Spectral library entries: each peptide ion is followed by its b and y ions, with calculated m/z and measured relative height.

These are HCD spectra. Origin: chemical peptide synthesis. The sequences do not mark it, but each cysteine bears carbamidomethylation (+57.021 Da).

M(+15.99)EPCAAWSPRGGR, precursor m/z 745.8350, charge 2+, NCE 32
175.1190:84 "y1"
277.0853:36 "b2"
289.1619:44 "y3"
542.3157:48 "y5"
607.7960:999 "y11 2+"
629.3478:60 "y6"
672.3173:63 "y12 2+"
815.4271:45 "y7"
862.3222:34 "b7"
886.4642:48 "y8"
1214.5847:38 "y11"

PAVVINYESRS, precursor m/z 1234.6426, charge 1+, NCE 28
268.1656:323 "b3"
349.1830:999 "y3"
367.2340:554 "b4"
480.3181:298 "b5"
755.3318:233 "y6"
757.4243:304 "b7"
1129.6000:897 "b10"

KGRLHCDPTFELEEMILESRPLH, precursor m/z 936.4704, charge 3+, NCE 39
156.0768:999 "y1"
269.1608:162 "y2"
366.2136:91 "y3"
434.2163:135 "b7 2+"
533.2665:42 "b9 2+"
592.3678:30 "b5"
606.8008:103 "b10 2+"
609.3467:116 "y5"
671.3221:160 "b11 2+"
727.8641:66 "b12 2+"
738.3893:113 "y6"
792.3854:52 "b13 2+"
851.4734:186 "y7"
856.9067:58 "b14 2+"
867.4254:343 "b7"
964.5574:109 "y8"
1095.5979:73 "y9"
1353.6831:35 "y11"

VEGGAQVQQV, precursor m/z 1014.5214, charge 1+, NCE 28
118.0863:9 "y1"
229.1183:100 "b2"
246.1448:193 "y2"
286.1397:41 "b3"
343.1612:50 "b4"
374.2034:260 "y3"
414.1983:186 "b5"
473.2718:114 "y4"
542.2569:999 "b6"
601.3304:126 "y5"
641.3253:939 "b7"
672.3675:23 "y6"
769.3839:537 "b8"
786.4105:276 "y8"
897.4424:321 "b9"
915.4531:47 "y9"

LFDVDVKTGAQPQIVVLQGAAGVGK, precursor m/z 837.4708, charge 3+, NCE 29
147.1128:290 "y1"
204.1343:388 "y2"
261.1598:509 "b2"
360.2242:218 "y4"
376.1867:581 "b3"
431.2613:237 "y5"
475.2551:112 "b4"
502.2984:194 "y6"
559.3198:850 "y7"
587.8088:129 "b11 2+"
590.2820:284 "b5"
636.3351:108 "b12 2+"
668.9010:534 "y14 2+"
687.3784:530 "y8"
689.3505:380 "b6"
700.3644:847 "b13 2+"
756.9065:407 "b14 2+"
800.4625:937 "y9"
806.4407:298 "b15 2+"
817.4454:213 "b7"
899.5309:937 "y10"
911.5309:150 "y19 2+"
918.4931:206 "b8"
975.5146:146 "b9"
998.5993:999 "y11"
1018.5786:254 "y21 2+"
1046.5516:254 "b10"
1111.6833:234 "y12"
1125.6262:233 "y23 2+"
1174.6102:859 "b11"
1336.7947:179 "y14"